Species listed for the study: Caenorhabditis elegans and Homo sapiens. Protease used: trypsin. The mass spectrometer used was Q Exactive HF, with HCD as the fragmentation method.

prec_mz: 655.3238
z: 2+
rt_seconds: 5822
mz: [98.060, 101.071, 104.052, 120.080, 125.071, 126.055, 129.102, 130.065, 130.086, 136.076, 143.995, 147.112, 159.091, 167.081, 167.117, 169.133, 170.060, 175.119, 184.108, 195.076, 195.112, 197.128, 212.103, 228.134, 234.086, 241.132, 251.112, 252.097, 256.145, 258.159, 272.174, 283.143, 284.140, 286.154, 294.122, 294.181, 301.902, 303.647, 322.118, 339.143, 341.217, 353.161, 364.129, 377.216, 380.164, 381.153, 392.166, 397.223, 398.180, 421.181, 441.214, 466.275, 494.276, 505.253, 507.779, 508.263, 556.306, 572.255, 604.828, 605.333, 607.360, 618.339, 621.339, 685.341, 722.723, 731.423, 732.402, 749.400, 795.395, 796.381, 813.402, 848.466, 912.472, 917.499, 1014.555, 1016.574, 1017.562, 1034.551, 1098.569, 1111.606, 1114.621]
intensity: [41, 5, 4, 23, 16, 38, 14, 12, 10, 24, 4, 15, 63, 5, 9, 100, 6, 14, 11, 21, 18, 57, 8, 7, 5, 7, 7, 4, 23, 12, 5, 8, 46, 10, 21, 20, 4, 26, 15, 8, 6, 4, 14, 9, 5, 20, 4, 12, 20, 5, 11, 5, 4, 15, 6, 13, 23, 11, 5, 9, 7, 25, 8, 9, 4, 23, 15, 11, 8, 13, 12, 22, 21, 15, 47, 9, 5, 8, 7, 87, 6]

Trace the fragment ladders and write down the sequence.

Precursor: m/z 655.3238; charge: 2+; neutral mass: 1308.633 Da.

y ions: C-terminus first, starting mass water plus a proton (19.018):
y1 147.112: +128.094 = K
y2 294.181: +147.069 = F
y3 441.214: +147.033 = M(+15.99)
y4 572.255: +131.041 = M
y5 685.341: +113.086 = L/I
y6 813.402: +128.061 = Q
y7 912.472: +99.070 = V
y8 1098.569: +186.097 = W
Difference between MH+ and the last y ion: 211.07 = unidentified residues

b series from the N-terminal end, starting value H+ (1.007):
b2 212.103: +211.096 = possibly N + P (order not shown)
b3 398.180: +186.077 = W

Reading, N- to C-terminus: {211.096}WVQLMM[+15.9949]FK (unresolved stretches are given as masses). I and L are not distinguished.

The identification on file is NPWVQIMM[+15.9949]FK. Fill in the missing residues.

211.096 = NP (calculated 211.096)
The whole peptide comes to 1308.636 Da, against 1308.633 measured.

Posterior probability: 90%
Other candidates: NPWVQIM[+15.9949]MFK, 5%
Peaks accounted for for the leading candidate: imm. Q (101.071), imm. M (104.052), imm. F (120.080), y1-H2O (129.102), y1-NH3 (130.086), y1 (147.112), imm. W (159.091), a2 (184.108), b2-NH3 (195.076), b2 (212.103), y2 (294.181), int VQI (341.217), y3-CH4SO (377.216), b3-NH3 (381.153), int IMM[+15.9949] (392.166), b3 (398.180), y3 (441.214), y4 (572.255), y5-CH4SO (621.339), y5 (685.341), y6-CH4SO (749.400), y6-NH3 (796.381), y6 (813.402), y7-CH4SO (848.466), y7 (912.472), y8-CH4SO (1034.551), y8 (1098.569)
Apparently also in the isolation window: VPPPWLIAMQR [z=2] - y1 (175.119), b2 (197.128), y4 (505.253), y5 (618.339), y6 (731.423), y7 (917.499), y8 (1014.555), y9 (1111.606)